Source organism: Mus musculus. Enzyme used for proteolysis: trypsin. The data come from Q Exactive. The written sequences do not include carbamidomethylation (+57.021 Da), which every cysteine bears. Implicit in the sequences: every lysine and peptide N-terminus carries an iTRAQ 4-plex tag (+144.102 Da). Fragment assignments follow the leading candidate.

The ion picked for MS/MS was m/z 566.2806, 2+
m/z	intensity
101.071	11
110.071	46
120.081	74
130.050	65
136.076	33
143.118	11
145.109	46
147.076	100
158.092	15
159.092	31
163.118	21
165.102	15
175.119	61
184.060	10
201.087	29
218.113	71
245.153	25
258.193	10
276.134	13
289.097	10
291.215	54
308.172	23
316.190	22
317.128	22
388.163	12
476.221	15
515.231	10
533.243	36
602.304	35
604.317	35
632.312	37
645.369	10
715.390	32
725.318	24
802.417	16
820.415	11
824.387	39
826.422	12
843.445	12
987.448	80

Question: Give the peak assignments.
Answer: {"120.081": "F immonium", "136.076": "Y immonium", "145.109": "cleaved tag", "158.092": "y1-NH3", "159.092": "W immonium", "175.119": "y1", "308.172": "b1", "725.318": "y5", "824.387": "y6"}

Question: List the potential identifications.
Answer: YVFCGWR - confident

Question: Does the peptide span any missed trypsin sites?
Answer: Zero.

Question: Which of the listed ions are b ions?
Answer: b1.